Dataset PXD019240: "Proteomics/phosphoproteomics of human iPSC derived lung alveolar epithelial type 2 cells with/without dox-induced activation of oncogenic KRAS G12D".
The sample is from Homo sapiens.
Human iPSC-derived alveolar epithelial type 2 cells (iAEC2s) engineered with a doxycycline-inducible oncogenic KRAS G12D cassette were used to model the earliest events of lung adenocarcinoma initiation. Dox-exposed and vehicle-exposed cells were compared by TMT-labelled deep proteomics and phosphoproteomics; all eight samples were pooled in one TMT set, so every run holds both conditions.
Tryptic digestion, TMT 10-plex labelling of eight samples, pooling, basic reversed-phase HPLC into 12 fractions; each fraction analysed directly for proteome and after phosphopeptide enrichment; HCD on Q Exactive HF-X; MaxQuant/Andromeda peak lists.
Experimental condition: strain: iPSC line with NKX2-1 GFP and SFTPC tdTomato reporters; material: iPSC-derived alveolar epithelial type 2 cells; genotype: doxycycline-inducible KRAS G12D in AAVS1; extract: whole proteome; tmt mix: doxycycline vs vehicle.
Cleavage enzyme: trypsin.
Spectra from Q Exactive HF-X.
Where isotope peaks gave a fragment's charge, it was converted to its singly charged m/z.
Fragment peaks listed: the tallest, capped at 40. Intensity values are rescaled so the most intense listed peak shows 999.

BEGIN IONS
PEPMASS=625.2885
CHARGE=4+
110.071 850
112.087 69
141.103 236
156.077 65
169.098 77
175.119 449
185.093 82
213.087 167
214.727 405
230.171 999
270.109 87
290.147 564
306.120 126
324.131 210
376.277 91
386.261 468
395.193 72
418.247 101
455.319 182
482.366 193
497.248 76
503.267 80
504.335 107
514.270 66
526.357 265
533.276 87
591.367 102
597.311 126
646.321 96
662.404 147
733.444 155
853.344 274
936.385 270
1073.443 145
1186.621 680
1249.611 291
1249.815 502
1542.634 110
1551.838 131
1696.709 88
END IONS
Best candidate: APK(+229.16)PDGPGGGPGGSHM(+15.99)GGNYGDDR
Estimated confidence: 0.20
Not ruled out: APK(+229.16)PDGPGGGP(+15.99)GGSHMGGNYGDDR, probability 0.20; APK(+229.16)PDGP(+15.99)GGGPGGSHMGGNYGDDR, probability 0.15
The site of the modification is ambiguous.
Observed mass: 2497.125 Da
Fragment annotation, taking the likeliest candidate:
175.119  y1
290.147  y2
853.344  y8
169.098  b2
526.357  b3
936.385  y9-64
1073.443  y10-64
1542.634  y17-64
1696.709  y19-64
141.103  a2
270.109  internal PDG
110.071  imm. H
112.087  imm. R-17
230.171  intact tag